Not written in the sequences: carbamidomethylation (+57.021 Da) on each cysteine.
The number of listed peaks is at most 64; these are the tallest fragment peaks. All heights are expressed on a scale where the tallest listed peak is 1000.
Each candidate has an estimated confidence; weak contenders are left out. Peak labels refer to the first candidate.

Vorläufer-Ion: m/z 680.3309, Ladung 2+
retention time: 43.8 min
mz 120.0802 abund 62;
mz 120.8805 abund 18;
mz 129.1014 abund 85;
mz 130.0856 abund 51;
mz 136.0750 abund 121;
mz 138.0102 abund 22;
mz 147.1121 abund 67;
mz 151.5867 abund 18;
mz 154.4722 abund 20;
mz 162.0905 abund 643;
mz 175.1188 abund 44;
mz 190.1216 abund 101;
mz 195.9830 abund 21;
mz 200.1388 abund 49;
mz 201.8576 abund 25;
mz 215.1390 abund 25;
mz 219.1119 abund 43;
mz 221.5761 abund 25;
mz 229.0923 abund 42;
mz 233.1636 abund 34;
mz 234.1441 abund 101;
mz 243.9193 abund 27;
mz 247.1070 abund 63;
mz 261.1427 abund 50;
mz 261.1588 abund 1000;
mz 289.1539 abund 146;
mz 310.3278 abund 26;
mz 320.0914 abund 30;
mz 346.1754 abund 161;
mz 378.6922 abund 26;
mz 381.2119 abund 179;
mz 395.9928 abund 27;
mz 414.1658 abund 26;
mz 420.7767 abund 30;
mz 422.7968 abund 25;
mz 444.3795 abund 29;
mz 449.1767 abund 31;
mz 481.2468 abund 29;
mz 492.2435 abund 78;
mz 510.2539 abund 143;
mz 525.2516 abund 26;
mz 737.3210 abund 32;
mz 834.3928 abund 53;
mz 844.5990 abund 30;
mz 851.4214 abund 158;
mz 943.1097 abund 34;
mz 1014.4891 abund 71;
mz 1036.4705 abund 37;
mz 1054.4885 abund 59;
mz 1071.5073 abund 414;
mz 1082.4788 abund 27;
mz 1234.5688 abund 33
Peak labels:
m/z 147.1121: y1
m/z 234.1441: y2
m/z 381.2119: y3
m/z 510.2539: y4
m/z 851.4214: y7
m/z 1014.4891: y8
m/z 1071.5073: y9
m/z 1234.5688: y10
m/z 289.1539: b2
m/z 346.1754: b3
m/z 737.3210: b6
m/z 129.1014: y1-H2O
m/z 130.0856: y1-NH3
m/z 492.2435: y4-H2O
m/z 834.3928: y7-NH3
m/z 1054.4885: y9-NH3
m/z 261.1588: a2
m/z 229.0923: int. NN
m/z 449.1767: int. GYNN
m/z 120.0802: F immonium
m/z 136.0750: Y immonium
Suggested sequence: [+26.0157]-VYGYNNIEFSK
P(correct): 0.85
Alternatives: none
Modifications: an acetaldehyde adduct on the N-terminus
Calculated mass: 1358.6507 Da
Error: -2.5 ppm
Cleavages seen: 9 of 10
Source protein: Phenylalanine--tRNA ligase beta subunit (pheT, A5FFM8)
Position in protein: 481-491
Protein's organism: Flavobacterium johnsoniae
Neutral mass: 1358.647 Da

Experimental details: Origin (species): Flavobacterium johnsoniae UW101. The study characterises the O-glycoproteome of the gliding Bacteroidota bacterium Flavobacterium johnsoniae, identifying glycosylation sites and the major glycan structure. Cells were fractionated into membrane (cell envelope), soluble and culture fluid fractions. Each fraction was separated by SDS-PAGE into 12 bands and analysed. Recorded for this sample: strain: UW101; extract: SDS-PAGE gel bands, trypsin digest. Digestion protease: trypsin. Instrument = Orbitrap Fusion Lumos.